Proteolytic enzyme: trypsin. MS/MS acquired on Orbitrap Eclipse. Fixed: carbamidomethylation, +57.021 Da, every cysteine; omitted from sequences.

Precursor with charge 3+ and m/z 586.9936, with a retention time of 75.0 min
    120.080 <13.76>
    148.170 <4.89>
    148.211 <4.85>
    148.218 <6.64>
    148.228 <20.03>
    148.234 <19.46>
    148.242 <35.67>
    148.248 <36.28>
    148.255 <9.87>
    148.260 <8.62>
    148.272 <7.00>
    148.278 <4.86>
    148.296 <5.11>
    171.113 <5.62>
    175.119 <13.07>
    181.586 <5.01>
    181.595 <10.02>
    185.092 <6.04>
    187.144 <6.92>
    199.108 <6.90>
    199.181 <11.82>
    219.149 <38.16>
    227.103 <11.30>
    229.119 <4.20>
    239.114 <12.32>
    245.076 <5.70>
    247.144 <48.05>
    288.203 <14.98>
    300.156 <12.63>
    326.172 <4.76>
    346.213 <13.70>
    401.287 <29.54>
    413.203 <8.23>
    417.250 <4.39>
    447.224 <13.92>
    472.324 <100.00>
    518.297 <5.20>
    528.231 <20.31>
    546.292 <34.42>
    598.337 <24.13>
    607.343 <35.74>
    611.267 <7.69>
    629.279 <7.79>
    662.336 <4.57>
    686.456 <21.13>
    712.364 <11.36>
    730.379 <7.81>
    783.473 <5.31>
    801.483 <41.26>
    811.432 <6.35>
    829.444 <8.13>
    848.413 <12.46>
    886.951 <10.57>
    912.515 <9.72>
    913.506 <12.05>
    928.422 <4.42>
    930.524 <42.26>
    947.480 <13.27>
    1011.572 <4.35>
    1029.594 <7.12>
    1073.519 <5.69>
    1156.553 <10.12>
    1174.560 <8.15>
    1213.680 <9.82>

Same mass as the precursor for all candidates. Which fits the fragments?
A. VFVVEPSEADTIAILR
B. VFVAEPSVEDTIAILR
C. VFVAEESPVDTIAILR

Answer: B (VFVAEPSVEDTIAILR).

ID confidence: secure
Fragment ions:
175.12	y1
288.20	y2
401.29	y3
472.32	y4
686.46	y6
801.48	y7
930.52	y8
1029.59	y9
1213.68	y11
607.34	y11++
247.14	b2
346.21	b3
417.25	b4
546.29	b5
730.38	b7
829.44	b8
1073.52	b10
1174.56	b11
783.47	y7-H2O
912.52	y8-H2O
913.51	y8-NH3
598.34	y11-H2O++
712.36	b7-H2O
811.43	b8-H2O
1156.55	b11-H2O
219.15	a2
518.30	a5
171.11	internal VA
185.09	internal PS
199.11	internal EP-CO
227.10	internal EP
229.12	internal VE
245.08	internal ED
300.16	internal VAE
413.20	internal EPSV
447.22	internal FVAE
528.23	internal PSVED
629.28	internal PSVEDT
120.08	immonium F